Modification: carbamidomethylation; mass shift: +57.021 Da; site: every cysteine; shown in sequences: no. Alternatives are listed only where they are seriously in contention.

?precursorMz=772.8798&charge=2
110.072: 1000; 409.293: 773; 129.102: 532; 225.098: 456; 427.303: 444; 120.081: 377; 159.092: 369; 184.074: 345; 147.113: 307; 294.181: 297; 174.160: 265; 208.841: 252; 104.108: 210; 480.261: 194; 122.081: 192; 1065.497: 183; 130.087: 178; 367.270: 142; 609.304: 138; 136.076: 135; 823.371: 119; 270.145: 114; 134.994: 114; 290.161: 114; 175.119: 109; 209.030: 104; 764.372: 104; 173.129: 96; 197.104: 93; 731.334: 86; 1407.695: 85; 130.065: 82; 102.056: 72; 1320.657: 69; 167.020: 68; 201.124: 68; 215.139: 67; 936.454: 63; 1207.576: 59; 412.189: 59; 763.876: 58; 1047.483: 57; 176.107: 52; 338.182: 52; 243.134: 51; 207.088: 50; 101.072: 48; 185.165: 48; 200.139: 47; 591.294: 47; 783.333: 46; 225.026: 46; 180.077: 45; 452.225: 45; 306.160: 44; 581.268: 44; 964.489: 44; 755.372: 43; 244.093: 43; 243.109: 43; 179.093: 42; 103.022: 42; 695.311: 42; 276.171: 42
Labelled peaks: immonium Q = 101.07; immonium E = 102.06; immonium H = 110.07; immonium F = 120.08; y1-H2O = 129.10; y1-NH3 = 130.09; y1 = 147.11; immonium W = 159.09; internal SL-CO = 173.13; a2 = 197.10; internal SL = 201.12; b2-H2O = 207.09; internal IE-CO = 215.14; b2 = 225.10; internal NQ = 243.11; internal IE = 243.13; internal NE = 244.09; y2-H2O = 276.17; y2 = 294.18; b3 = 338.18; b7 2+ = 412.19; b4 = 452.23; y3 = 480.26; b5 = 581.27; y4-H2O = 591.29; y4 = 609.30; b6 = 695.31; parent-H2O 2+ = 763.88; parent-NH3 2+ = 764.37; b7 = 823.37; b8 = 936.45; y7 = 964.49; b9-H2O = 1047.48; b9 = 1065.50; y9 = 1207.58; y10 = 1320.66; y11 = 1407.70
Candidate: HSLNENQIEWFK (near certain, 99%)
Calculated mass: 1543.7419 Da
Matched intensity: 59%
Measured neutral mass: 1543.745 Da
Order taken from the database: none

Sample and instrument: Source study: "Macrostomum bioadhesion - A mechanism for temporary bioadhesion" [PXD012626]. Species sampled: Macrostomum lignano. Sample details: strain: DV1. The enzyme used for digestion was trypsin. Note that the data were acquired on Q Exactive with HCD fragmentation.